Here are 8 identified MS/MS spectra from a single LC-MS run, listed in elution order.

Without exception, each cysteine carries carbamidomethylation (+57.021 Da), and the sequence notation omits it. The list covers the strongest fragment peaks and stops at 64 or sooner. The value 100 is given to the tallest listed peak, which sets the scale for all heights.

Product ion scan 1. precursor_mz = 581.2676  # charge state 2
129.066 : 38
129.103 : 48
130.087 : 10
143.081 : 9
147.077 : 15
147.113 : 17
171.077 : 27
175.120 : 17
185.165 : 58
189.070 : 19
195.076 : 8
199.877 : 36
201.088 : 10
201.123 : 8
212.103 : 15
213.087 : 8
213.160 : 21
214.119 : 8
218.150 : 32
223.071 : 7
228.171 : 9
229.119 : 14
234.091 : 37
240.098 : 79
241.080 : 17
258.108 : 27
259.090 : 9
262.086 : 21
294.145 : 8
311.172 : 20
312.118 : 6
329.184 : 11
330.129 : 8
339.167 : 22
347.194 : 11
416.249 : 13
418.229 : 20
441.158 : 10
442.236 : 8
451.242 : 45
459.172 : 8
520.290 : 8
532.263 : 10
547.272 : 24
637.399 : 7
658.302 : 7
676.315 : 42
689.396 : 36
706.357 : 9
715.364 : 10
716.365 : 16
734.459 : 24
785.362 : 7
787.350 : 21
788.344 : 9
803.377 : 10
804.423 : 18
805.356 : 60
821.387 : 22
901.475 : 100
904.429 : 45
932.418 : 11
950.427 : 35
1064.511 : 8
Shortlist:
  EQVEEEAEAK: very strong
Annotated peaks: 240.10 [b(2)-H2O] | 805.36 [y(7)] | 129.10 [y(1)-H2O] | 904.43 [y(8)] | 676.32 [y(6)] | 218.15 [y(2)] | 258.11 [b(2)] | 547.27 [y(5)] | 339.17 [b(3)-H2O] | 787.35 [y(7)-H2O] | 418.23 [y(4)] | 147.11 [y(1)] | 241.08 [b(2)-NH3] | 329.18 [a(3)] | 347.19 [y(3)] | 130.09 [y(1)-NH3] | 201.12 [y(2)-NH3] | 330.13 [int(EEA)] | 459.17 [int(EEEA)] | 658.30 [y(6)-H2O] | 312.12 [int(EEA-H2O)]
Likely co-fragmented peptide: VLEDADMNKK [z=2] - 213.16 [b(2)] | 520.29 [y(4)] | 706.36 [y(6)] | 821.39 [y(7)] | 950.43 [y(8)]

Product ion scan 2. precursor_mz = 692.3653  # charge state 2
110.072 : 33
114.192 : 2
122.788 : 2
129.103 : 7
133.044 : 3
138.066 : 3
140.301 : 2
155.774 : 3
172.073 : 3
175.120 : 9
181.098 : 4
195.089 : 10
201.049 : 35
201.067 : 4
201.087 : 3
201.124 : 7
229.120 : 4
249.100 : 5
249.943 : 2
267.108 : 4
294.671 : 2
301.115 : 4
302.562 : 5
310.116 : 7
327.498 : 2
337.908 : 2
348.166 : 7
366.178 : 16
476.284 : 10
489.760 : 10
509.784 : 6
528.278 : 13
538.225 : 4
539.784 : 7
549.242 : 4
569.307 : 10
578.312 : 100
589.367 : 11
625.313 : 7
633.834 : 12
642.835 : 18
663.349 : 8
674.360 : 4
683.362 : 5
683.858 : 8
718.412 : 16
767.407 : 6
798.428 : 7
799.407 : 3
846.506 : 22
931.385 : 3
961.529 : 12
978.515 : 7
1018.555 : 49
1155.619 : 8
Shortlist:
  VEHGDKEITVTR: very strong
Annotated peaks: 578.31 [y(10) 2+] | 1018.56 [y(9)] | 110.07 [H immonium] | 846.51 [y(7)] | 642.84 [y(11) 2+] | 366.18 [b(3)] | 718.41 [y(6)] | 633.83 [y(11)-H2O 2+] | 961.53 [y(8)] | 589.37 [y(5)] | 195.09 [int(HG)] | 569.31 [y(10)-H2O 2+] | 476.28 [y(4)] | 175.12 [y(1)] | 683.86 [p-NH3 2+] | 1155.62 [y(10)] | 310.12 [int(HGD)] | 348.17 [b(3)-H2O] | 201.12 [a(2)] | 509.78 [y(9) 2+] | 249.10 [int(EH-H2O)] | 683.36 [p-H2O 2+] | 538.23 [b(5)] | 267.11 [int(EH)] | 229.12 [b(2)]

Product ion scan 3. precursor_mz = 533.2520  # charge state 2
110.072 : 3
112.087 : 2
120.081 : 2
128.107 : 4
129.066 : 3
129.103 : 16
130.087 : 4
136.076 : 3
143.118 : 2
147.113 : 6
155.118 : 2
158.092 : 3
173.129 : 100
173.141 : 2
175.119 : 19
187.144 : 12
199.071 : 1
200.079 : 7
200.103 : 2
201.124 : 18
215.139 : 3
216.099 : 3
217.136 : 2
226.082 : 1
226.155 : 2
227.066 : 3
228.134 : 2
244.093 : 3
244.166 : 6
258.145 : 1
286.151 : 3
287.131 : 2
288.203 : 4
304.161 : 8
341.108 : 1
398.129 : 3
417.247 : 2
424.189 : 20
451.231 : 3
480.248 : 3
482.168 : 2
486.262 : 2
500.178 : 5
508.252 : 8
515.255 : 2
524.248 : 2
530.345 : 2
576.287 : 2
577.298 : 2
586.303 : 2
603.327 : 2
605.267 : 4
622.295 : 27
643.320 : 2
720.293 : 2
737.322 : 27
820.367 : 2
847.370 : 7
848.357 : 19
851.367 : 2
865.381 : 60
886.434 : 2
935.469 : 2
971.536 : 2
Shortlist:
  TVQDNGFER: very strong
Annotated peaks: 173.13 [a(2)] | 865.38 [y(7)] | 622.30 [y(5)] | 737.32 [y(6)] | 424.19 [y(7)-H2O 2+] | 175.12 [y(1)] | 848.36 [y(7)-NH3] | 201.12 [b(2)] | 508.25 [y(4)] | 304.16 [y(2)] | 847.37 [y(7)-H2O] | 605.27 [y(5)-NH3] | 216.10 [int(QD-CO)] | 451.23 [y(3)] | 244.09 [int(QD)] | 286.15 [y(2)-H2O] | 158.09 [y(1)-NH3] | 120.08 [F immonium] | 228.13 [int(VQ)] | 720.29 [y(6)-NH3] | 524.25 [p-H2O 2+] | 112.09 [R-NH3 immonium]

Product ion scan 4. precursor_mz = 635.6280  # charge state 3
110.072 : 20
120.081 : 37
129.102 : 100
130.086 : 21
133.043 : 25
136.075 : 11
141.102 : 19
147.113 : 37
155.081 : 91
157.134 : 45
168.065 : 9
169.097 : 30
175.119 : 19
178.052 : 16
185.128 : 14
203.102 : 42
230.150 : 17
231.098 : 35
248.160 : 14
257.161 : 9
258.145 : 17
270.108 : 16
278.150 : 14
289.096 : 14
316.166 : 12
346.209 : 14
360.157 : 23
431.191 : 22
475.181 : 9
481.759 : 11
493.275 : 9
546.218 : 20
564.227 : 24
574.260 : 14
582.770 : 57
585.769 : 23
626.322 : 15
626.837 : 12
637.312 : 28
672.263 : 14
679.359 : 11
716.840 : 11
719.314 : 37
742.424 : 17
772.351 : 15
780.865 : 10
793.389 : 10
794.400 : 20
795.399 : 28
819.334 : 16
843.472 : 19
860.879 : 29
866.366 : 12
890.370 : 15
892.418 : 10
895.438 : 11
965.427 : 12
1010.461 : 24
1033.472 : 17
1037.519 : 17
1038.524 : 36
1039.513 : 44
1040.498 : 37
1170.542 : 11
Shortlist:
  ALCQYVHGEKPAECSR: strong
Annotated peaks: 157.13 [a(2)] | 719.31 [y(6)] | 860.88 [y(14) 2+] | 133.04 [C(cam) immonium] | 585.77 [y(10) 2+] | 360.16 [y(6) 2+] | 110.07 [H immonium] | 175.12 [y(1)] | 1033.47 [y(9)] | 772.35 [y(13)-NH3 2+] | 185.13 [b(2)] | 574.26 [y(14) 3+] | 1170.54 [y(10)] | 716.84 [y(12) 2+] | 136.08 [Y immonium] | 780.87 [y(13) 2+]

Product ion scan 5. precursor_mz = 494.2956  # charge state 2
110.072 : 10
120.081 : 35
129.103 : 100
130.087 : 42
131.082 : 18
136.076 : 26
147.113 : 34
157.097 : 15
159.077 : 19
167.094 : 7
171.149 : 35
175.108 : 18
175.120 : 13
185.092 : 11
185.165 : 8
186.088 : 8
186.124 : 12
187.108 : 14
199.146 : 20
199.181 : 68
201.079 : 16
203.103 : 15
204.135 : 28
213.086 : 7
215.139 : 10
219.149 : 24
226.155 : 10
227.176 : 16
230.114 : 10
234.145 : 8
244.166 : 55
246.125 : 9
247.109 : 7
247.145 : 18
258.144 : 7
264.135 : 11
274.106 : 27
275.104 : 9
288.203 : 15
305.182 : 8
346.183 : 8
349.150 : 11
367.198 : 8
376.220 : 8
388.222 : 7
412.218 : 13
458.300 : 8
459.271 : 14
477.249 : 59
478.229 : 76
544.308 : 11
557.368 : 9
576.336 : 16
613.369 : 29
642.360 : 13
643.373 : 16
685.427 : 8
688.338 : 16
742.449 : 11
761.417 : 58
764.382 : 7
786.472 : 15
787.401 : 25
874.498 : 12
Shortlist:
  LLGQVTAASK: very strong
Annotated peaks: 129.10 [y(1)-H2O] | 199.18 [a(2)] | 761.42 [y(8)] | 130.09 [y(1)-NH3] | 147.11 [y(1)] | 576.34 [y(6)] | 227.18 [b(2)] | 874.50 [y(9)] | 230.11 [int(AAS)] | 305.18 [y(3)] | 234.15 [y(2)] | 376.22 [y(4)]

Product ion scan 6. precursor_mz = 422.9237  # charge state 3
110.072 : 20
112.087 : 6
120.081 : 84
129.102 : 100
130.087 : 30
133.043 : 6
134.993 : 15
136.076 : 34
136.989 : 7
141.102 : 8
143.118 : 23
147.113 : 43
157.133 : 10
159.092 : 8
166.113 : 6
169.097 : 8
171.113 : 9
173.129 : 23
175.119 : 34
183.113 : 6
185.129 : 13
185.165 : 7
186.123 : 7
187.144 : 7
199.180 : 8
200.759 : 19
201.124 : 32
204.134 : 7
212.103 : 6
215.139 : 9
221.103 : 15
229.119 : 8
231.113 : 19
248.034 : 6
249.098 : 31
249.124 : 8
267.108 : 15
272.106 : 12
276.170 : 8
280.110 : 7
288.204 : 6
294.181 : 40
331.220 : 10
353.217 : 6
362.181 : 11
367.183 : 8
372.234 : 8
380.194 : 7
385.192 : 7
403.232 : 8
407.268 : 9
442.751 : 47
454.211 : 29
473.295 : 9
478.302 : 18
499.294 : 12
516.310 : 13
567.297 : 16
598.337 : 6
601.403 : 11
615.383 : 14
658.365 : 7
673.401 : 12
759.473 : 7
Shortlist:
  EHLKPAIALFK: very strong
Annotated peaks: 129.10 [y(1)-H2O] | 120.08 [F immonium] | 147.11 [y(1)] | 294.18 [y(2)] | 249.10 [b(2)-H2O] | 130.09 [y(1)-NH3] | 110.07 [H immonium] | 478.30 [y(4)] | 267.11 [b(2)] | 362.18 [b(3)-H2O] | 407.27 [y(3)] | 276.17 [y(2)-H2O] | 658.37 [b(6)-H2O] | 380.19 [b(3)] | 759.47 [y(7)] | 204.13 [y(3) 2+] | 353.22 [int(PAIA)]

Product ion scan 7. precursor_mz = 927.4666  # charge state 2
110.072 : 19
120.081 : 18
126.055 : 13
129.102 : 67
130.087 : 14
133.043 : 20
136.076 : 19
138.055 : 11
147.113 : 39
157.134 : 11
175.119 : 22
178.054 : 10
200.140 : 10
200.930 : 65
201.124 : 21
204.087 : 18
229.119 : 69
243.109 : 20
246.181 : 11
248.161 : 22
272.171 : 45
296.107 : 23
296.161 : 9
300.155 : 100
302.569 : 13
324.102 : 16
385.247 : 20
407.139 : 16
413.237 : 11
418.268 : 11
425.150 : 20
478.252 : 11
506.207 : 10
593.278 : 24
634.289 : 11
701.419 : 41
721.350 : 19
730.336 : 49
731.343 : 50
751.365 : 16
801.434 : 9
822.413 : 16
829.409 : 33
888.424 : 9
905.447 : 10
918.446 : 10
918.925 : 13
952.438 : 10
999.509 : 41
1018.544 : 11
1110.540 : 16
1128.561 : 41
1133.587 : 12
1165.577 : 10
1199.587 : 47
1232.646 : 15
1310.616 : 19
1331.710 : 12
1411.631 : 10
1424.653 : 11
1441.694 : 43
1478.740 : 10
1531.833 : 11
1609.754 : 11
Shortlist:
  VEAINQAEGIVHDTETK: very strong
Annotated peaks: 300.16 [b(3)] | 229.12 [b(2)] | 129.10 [y(1)-H2O] | 730.34 [y(6)] | 1199.59 [y(11)] | 1441.69 [y(13)] | 999.51 [y(9)] | 1128.56 [y(10)] | 147.11 [y(1)] | 829.41 [y(7)] | 593.28 [y(5)] | 248.16 [y(2)] | 201.12 [a(2)] | 243.11 [int(NQ)] | 385.25 [a(4)] | 721.35 [y(13) 2+] | 110.07 [H immonium] | 1310.62 [y(12)-NH3] | 1110.54 [y(10)-H2O] | 130.09 [y(1)-NH3] | 413.24 [b(4)] | 1424.65 [y(13)-NH3] | 478.25 [y(4)]

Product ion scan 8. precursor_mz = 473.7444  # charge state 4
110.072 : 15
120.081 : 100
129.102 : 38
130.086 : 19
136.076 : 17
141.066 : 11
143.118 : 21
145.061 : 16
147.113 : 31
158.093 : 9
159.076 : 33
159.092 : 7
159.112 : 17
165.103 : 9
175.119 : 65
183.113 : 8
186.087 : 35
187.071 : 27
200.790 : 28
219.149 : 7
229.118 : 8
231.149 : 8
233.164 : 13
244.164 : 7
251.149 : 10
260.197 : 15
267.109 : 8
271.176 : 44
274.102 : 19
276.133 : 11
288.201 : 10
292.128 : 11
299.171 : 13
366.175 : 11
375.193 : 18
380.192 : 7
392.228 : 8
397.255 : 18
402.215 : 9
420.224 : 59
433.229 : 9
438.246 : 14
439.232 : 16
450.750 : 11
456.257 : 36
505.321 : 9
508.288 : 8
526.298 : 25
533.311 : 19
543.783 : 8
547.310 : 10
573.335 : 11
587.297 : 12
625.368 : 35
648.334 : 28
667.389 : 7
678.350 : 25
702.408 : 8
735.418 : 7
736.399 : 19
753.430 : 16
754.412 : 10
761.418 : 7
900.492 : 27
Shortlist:
  KSGFIDASGEFQVEHIK: very strong
Annotated peaks: 120.08 [F immonium] | 420.22 [b(4)] | 129.10 [y(1)-H2O] | 625.37 [y(5)] | 159.08 [int(AS)] | 147.11 [y(1)] | 648.33 [b(6)] | 900.49 [y(7)] | 187.07 [int(DA)] | 526.30 [y(4)] | 274.10 [int(DAS)] | 533.31 [b(5)] | 736.40 [y(6)-NH3] | 130.09 [y(1)-NH3] | 397.26 [y(3)] | 753.43 [y(6)] | 145.06 [int(SG)] | 260.20 [y(2)] | 110.07 [H immonium] | 587.30 [y(10) 2+] | 292.13 [int(SGF)] | 366.18 [int(VEH)] | 276.13 [int(FQ)] | 450.75 [y(7) 2+] | 141.07 [int(AS-H2O)] | 251.15 [int(HI)] | 402.22 [b(4)-H2O] | 543.78 [y(9) 2+] | 267.11 [int(EH)] | 392.23 [a(4)] | 229.12 [int(ID)] | 508.29 [y(4)-H2O] | 380.19 [int(EHI)] | 735.42 [y(6)-H2O]

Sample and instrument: Species sampled: Tenebrio molitor. Conditions of this sample: material: ovary; time: 1 days post-eclosion. Digestion enzyme: trypsin. Recorded with HCD fragmentation (instrument: Q Exactive HF).